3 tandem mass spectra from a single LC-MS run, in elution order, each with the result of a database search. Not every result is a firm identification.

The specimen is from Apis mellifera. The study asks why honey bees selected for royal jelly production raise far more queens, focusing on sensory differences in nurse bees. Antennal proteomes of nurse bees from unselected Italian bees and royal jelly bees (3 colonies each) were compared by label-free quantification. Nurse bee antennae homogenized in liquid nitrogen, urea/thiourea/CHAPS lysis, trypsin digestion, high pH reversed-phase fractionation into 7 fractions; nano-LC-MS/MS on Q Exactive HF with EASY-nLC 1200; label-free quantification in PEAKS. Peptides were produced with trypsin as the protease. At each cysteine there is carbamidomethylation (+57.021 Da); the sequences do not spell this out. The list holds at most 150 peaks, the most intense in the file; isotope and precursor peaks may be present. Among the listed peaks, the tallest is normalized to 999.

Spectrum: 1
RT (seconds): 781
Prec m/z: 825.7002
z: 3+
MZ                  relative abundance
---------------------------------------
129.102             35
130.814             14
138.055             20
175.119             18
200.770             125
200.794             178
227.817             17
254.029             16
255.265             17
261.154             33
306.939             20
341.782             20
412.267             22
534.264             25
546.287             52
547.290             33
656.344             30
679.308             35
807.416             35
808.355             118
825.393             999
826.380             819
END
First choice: unknown

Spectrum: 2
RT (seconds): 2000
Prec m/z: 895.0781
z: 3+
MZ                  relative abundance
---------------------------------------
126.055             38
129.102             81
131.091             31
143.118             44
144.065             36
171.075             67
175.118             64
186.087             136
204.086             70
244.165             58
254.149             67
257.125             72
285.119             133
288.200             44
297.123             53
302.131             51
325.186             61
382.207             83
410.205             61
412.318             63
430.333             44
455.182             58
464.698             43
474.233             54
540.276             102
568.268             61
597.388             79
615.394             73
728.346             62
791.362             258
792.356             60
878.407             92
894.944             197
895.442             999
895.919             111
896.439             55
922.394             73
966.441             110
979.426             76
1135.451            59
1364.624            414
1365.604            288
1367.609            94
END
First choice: unknown

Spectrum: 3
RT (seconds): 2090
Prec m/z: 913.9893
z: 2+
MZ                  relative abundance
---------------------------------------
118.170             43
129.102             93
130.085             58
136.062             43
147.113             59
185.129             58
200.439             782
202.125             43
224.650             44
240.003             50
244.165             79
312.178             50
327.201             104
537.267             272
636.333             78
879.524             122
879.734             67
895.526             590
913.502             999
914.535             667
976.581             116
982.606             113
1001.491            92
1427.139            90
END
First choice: no reliable match